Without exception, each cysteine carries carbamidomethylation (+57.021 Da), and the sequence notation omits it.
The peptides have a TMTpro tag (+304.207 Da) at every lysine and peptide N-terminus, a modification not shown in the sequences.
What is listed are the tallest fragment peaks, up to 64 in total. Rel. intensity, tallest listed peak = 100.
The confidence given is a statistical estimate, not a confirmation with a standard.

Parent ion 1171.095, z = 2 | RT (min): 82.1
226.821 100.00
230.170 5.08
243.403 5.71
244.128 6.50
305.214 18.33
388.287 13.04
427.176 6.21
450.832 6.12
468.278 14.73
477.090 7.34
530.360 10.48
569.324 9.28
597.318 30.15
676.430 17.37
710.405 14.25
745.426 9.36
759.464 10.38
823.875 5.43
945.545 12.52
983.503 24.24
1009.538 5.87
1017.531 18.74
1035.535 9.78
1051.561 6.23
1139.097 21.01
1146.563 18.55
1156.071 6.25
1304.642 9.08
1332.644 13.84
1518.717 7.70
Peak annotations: 244.128 y_2 +PQ; 676.430 y_3 +K; 1009.538 y_5 +WM(+15.99); 468.278 b_1 +Y; 597.318 b_2 +E; 710.405 b_3 +I; 983.503 b_6 +GTD; 1146.563 b_7 +Y; 1332.644 b_8 +W; 1518.717 b_9 +W; 759.464 y_4-CH4SO; 945.545 y_5-CH4SO; 569.324 a_2; 1304.642 a_8; 1139.097 parent-CH4SO++; 305.214 whole tag
First choice: YEIGTDYWWM(+15.99)KPQ [secure]
Calculated monoisotopic mass: 2340.1746 Da | Bond coverage: 9 of 12 | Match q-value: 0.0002 | Source protein: ABC-type Dipeptide transport protein, periplasmic (dppA, Q6MQU9) | Protein positions: 528-540 | Protein's organism: Bdellovibrio bacteriovorus | Neutral mass: 2340.175 Da | Residues whose order the peaks leave open: G4-D6, P12-Q13

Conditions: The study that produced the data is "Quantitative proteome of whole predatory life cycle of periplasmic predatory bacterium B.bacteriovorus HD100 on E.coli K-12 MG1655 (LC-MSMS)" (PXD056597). Species sampled: Bdellovibrio bacteriovorus HD100. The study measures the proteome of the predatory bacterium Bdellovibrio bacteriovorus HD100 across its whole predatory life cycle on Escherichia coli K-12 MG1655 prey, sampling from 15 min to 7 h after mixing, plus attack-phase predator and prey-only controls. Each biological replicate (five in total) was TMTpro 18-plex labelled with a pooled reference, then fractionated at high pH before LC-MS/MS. Conditions of this sample: strain: HD100 and K-12 MG1655; material: cell pellet; genotype: wild type; medium: Ca/HEPES buffer. The proteins had been digested by trypsin. MS used: Orbitrap Fusion Lumos.